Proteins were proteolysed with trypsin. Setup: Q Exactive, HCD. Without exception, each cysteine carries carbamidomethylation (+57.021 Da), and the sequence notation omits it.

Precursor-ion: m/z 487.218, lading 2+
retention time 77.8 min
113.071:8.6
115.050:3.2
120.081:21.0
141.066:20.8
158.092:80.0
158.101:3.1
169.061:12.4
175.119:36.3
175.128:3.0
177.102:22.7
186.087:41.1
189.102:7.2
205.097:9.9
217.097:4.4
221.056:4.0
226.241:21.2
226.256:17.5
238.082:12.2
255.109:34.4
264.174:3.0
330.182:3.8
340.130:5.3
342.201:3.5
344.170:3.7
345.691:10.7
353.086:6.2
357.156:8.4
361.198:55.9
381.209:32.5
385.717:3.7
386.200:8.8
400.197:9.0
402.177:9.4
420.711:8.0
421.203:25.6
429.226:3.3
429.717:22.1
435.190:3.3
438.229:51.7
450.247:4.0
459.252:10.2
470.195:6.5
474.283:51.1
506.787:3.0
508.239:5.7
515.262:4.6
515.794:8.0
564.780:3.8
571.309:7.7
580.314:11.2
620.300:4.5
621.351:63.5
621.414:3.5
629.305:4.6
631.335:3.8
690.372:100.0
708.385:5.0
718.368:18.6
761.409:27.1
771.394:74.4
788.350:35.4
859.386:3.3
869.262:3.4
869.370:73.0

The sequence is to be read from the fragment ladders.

Charge 2+ and m/z 487.218 put the neutral mass of the precursor at 972.421 Da.

Starting from water plus a proton (19.018), the y series reads from the C-terminus:
y1 175.119: +156.101 = R
y2 361.198: +186.079 = W
y3 474.283: +113.085 = L/I
y4 621.351: +147.068 = F
y5 788.350: +166.999 = S(+79.97)
y6 859.386: +71.036 = A
From the final y ion to the whole peptide (MH+): 114.04 = N

Reading the b ions from the N-terminus, with a proton (1.007) as the start:
b2 186.087: +185.080 = a gap consistent with A + N, or G + Q
b3 353.086: +166.999 = S(+79.97)

The matched peptide is NAS[Phospho]FLWR, calculated mass 972.422 Da. The mass differences alone cannot distinguish L from I.

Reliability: 99%
Labelled peaks:
Imm-F	120.081
a2+	158.092
b2-NH3+	169.061
y1+	175.119
b2+	186.087
b3-H3PO4+	255.109
y2-NH3+	344.170
y5-H3PO4++	345.691
b3+	353.086
y2+	361.198
y6-H3PO4++	381.209
b4-H3PO4+	402.177
prec-H3PO4++	438.229
y3+	474.283
b5-H3PO4+	515.262
y4+	621.351
y5-H3PO4+	690.372
y6-H3PO4+	761.409
y5+	788.350
y6+	859.386